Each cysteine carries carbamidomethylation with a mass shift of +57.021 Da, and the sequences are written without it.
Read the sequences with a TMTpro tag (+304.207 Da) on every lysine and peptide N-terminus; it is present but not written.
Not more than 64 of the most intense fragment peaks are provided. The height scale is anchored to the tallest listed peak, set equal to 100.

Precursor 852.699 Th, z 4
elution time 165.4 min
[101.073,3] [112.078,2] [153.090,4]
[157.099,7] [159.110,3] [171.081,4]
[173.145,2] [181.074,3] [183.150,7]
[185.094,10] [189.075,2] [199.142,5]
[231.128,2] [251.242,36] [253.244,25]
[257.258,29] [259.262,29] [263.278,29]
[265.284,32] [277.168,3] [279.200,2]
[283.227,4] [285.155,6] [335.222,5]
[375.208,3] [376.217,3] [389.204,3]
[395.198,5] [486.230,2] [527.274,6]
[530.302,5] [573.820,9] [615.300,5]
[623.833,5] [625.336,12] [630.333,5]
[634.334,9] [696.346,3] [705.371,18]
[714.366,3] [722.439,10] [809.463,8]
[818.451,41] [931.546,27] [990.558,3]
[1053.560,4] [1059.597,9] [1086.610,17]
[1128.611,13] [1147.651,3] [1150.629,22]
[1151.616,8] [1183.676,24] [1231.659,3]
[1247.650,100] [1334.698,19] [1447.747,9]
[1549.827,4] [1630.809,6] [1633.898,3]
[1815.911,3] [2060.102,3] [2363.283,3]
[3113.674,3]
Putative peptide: EAEALLQSMGLTTDSPIVPPPM[Oxidation]SPSSK (90%)
Modifications: oxidation on M22
Chemical formula: C136[13C]14H249N31[15N]4O49S2
Calculated monoisotopic mass: 3406.7861 Da
Explained intensity: 44%
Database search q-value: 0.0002
Taxon: Cricetulus griseus
Observed mass: 3406.767 Da
Residues the ladder does not order: E1-E3, S8-G10, L11-V18, P21-M22, P24-K27
Labelled peaks: 722.439 is y4; 809.463 is y5; 1053.560 is y7; 527.274 is y7++; 1150.629 is y8; 1247.650 is y9; 634.334 is b3; 705.371 is b4; 818.451 is b5; 931.546 is b6; 1059.597 is b7; 1334.698 is b10; 1086.610 is y8-CH4SO; 1128.611 is b8-H2O

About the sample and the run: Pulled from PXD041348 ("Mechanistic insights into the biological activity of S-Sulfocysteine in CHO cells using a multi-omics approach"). Sample: Cricetulus griseus. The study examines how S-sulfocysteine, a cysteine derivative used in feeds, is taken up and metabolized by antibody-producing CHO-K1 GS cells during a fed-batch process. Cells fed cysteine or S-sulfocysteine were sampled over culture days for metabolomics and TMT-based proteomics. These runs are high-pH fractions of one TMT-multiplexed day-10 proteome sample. Recorded for this sample: run type: fraction series; strain: CHO-K1 GS; material: cells; extract: tryptic peptides, high pH reversed-phase fraction; fraction: fraction 3. Cleaved with trypsin. Analysis was carried out on timsTOF Pro.